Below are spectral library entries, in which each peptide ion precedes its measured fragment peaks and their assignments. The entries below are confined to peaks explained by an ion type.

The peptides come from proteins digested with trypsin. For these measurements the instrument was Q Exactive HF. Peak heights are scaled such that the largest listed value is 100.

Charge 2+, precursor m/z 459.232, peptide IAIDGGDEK
    129.102 [77] y1-H2O
    130.086 [27] y1-NH3
    145.062 [7] internal DG-CO
    147.113 [39] y1
    157.134 [100] a2
    173.055 [7] internal DG
    185.128 [58] b2
    201.124 [35] internal ID-CO
    229.118 [13] internal ID
    230.077 [18] internal DGG
    245.076 [12] internal DE
    258.144 [69] y2-H2O
    276.156 [49] y2
    345.104 [36] internal DGGD
    373.174 [10] y3-H2O
    391.183 [10] y3
    448.205 [16] y4
    505.223 [76] y5
    620.251 [76] y6
    733.331 [41] y7
    804.375 [37] y8
Chance of being right: 99%

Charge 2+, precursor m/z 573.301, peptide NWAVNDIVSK
    129.102 [63] y1-H2O
    130.086 [23] y1-NH3
    147.112 [27] y1
    159.091 [88] imm. W
    216.134 [11] y2-H2O
    234.145 [42] y2
    273.134 [100] a2
    283.119 [7] b2-H2O
    284.101 [33] b2-NH3
    285.156 [7] internal AVN
    301.127 [31] b2
    329.145 [28] internal VND
    333.212 [45] y3
    343.160 [38] internal NDI
    355.140 [6] b3-NH3
    372.164 [15] b3
    400.181 [52] internal AVND
    442.226 [19] internal VNDI
    446.295 [19] y4
    561.323 [9] y5
    658.344 [6] y6-NH3
    675.366 [18] y6
    774.435 [23] y7
    845.475 [31] y8
Chance of being right: 99%

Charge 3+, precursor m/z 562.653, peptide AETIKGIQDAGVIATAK
    129.102 [100] y1-H2O
    130.086 [18] y1-NH3
    143.118 [16] internal GI-CO
    147.113 [24] y1
    171.113 [12] internal GI
    173.092 [48] a2
    201.086 [26] b2
    218.150 [12] y2
    242.188 [10] internal IK
    301.185 [15] y3-H2O
    302.134 [9] b3
    319.196 [13] y3
    357.214 [10] b7++
    390.232 [16] y4
    503.316 [28] y5
    600.336 [9] b6
    659.407 [29] y7
Chance of being right: 99%

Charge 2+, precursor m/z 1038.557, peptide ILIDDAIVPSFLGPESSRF
    120.081 [3] imm. F
    157.132 [3] internal AI-CO
    185.129 [5] internal AI
    199.180 [21] a2
    213.159 [3] internal IV
    227.175 [26] b2
    229.116 [2] internal ID
    231.060 [3] internal DD
    300.156 [12] internal DAI
    302.099 [17] internal DDA
    314.149 [2] internal PSF-H2O
    322.186 [2] y2
    332.159 [2] internal PSF
    340.259 [4] b3
    342.203 [5] internal LID
    344.145 [8] internal IDD
    399.225 [3] internal DAIV
    415.182 [50] internal IDDA
    455.283 [3] b4
    457.230 [6] internal LIDD
    496.253 [9] y4
    552.305 [4] b5-H2O
    613.356 [6] a6
    623.345 [6] b6-H2O
    641.349 [19] b6
    705.328 [5] y6-NH3
    722.341 [4] y6
    754.423 [3] b7
    762.344 [4] y7-NH3
    779.363 [11] y7
    892.450 [6] y8
    1126.546 [3] y10
    1205.591 [4] y11-H2O
    1206.578 [6] y11-NH3
    1223.603 [100] y11
    1322.667 [28] y12
    1435.745 [9] y13
    1506.784 [4] y14
    1736.871 [4] y16
Chance of being right: 99%